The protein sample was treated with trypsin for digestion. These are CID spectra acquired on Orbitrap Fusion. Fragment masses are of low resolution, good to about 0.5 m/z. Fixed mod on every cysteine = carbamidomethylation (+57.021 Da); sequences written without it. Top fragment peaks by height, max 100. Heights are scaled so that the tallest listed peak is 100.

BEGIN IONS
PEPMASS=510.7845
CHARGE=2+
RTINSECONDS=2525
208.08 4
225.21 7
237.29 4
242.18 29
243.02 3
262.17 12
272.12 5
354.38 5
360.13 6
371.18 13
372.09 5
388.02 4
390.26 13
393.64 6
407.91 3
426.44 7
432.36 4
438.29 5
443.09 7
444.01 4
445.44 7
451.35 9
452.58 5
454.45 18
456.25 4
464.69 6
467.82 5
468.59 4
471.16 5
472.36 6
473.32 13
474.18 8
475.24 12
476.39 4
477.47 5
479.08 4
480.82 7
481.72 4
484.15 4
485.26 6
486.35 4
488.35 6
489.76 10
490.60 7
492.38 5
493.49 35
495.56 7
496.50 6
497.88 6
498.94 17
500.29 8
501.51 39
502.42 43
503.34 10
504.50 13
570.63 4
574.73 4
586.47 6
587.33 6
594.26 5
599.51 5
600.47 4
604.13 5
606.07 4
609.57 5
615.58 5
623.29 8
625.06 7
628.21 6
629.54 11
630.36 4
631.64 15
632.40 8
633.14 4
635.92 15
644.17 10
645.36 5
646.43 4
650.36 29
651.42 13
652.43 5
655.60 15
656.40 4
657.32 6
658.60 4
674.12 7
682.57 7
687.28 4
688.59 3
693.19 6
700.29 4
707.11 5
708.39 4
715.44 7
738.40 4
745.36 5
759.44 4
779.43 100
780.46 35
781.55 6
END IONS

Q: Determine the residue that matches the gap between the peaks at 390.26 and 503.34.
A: The peaks are 113.08 apart, matching leucine or isoleucine (L/I) with residue mass 113.08.

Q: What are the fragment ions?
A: 779.43 is y6+ | 501.51 is precursor-H2O++ | 780.46 is y6+ M+1 | 242.18 is b2+ | 650.36 is y5+ | 454.45 is y7++ | 371.18 is b3+ | 390.26 is y3+ | 651.42 is y5+ M+1 | 262.17 is y2+ | 503.34 is y4+ | 500.29 is b4-H2O+ | 225.21 is b2-NH3+ | 485.26 is y4-H2O+ | 759.44 is b6+

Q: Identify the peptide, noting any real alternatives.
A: LQEFLQSR (99%)